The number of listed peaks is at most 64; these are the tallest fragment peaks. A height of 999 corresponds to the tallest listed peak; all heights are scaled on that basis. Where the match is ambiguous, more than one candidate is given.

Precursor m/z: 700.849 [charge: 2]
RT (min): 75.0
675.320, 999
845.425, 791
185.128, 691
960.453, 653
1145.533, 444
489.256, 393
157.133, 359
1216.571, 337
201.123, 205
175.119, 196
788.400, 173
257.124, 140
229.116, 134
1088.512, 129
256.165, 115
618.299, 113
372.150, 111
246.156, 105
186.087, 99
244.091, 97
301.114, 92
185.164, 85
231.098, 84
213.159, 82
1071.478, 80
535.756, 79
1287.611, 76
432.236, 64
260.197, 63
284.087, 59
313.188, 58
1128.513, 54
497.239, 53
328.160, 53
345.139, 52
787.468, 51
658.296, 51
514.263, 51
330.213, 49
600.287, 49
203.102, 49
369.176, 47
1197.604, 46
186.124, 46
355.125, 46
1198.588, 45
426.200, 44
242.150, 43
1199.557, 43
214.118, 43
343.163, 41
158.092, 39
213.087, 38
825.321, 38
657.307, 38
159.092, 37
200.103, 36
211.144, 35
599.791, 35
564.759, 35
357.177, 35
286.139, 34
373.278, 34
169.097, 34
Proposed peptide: LAAGQDGIGEGWAR [99%]
Modifications: none
Elemental formula: C60H93N19O20
Calculated monoisotopic mass: 1399.6844 Da
Protein match: Transcriptional regulator, ArsR family (SPO1284, Q5LTX6)
Position in protein: 215-228
Protein's organism: Ruegeria pomeroyi
Precursor neutral mass: 1399.683 Da
Stretches of unproven order: none
Explained peaks: 157.13 a2; 158.09 y1-NH3; 159.09 W immonium; 175.12 y1; 185.13 b2; 186.09 GQ internal; 200.10 AAG internal; 244.09 QD internal; 246.16 y2; 256.17 b3; 257.12 AGQ internal; 286.14 DGI internal; 301.11 GQD internal; 313.19 b4; 328.16 AAGQ internal; 343.16 DGIG internal; 357.18 GIGE internal; 372.15 AGQD internal; 432.24 y3; 489.26 y4; 535.76 y10-H2O^2; 564.76 y11-NH3^2; 600.29 y5-H2O; 618.30 y5; 657.31 y6-H2O; 658.30 y6-NH3; 675.32 y6; 788.40 y7; 845.43 y8; 960.45 y9; 1071.48 y10-NH3; 1088.51 y10; 1128.51 y11-NH3; 1145.53 y11; 1216.57 y12; 1287.61 y13

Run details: Species in the dataset: Alteromonas macleodii and Ruegeria pomeroyi DSS-3. Conditions of this sample: strain: DSS-3; material: cells; medium: acetate. Digest: trypsin. Instrument = Orbitrap Fusion.